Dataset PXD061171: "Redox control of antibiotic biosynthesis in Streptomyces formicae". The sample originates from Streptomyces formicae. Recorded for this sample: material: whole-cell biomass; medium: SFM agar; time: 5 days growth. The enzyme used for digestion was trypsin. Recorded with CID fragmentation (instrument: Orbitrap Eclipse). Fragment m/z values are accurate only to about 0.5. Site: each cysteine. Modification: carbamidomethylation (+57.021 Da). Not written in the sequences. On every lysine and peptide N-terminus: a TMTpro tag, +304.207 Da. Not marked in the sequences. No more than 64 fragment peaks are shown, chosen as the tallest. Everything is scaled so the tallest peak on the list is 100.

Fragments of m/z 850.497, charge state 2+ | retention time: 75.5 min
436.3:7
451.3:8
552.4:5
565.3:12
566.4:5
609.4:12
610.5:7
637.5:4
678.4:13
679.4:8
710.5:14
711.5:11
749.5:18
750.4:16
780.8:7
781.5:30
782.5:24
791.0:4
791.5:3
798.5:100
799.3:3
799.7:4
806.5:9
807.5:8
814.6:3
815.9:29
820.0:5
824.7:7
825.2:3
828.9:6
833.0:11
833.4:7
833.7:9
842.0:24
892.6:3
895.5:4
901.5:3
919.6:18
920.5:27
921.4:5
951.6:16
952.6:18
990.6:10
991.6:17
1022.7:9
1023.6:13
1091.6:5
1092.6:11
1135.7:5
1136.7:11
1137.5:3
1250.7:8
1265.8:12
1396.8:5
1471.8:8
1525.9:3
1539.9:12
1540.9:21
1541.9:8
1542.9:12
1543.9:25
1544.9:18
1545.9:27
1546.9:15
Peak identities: [(451.3, "y1+ +K"), (552.4, "y2+ +T"), (609.4, "y3+ +G"), (710.5, "y4+ +T"), (781.5, "y5+ +A"), (951.6, "y7+ +GI"), (1022.7, "y8+ +A"), (1135.7, "y9+ +L"), (436.3, "b1+ +M"), (565.3, "b2+ +E"), (678.4, "b3+ +L"), (749.5, "b4+ +A"), (806.5, "b5+ +G"), (919.6, "b6+ +I"), (990.6, "b7+ +A"), (1091.6, "b8+ +T"), (901.5, "b6-H2O+"), (566.4, "b2+ M+1")]
Leading candidate: MELAGIATGTK
Confidence: 0.99
PTMs: only the fixed ones
Theoretical neutral mass: 1698.9835 Da
Share of listed intensity explained: 25%
Cleavages seen: 10 of 10
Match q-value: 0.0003
Protein match: Alkyl hydroperoxide reductase E (KY5_2445c, A0A291Q7J0)
Protein positions: 1-11
Protein's organism: Streptomyces formicae
Order not shown by the fragments: none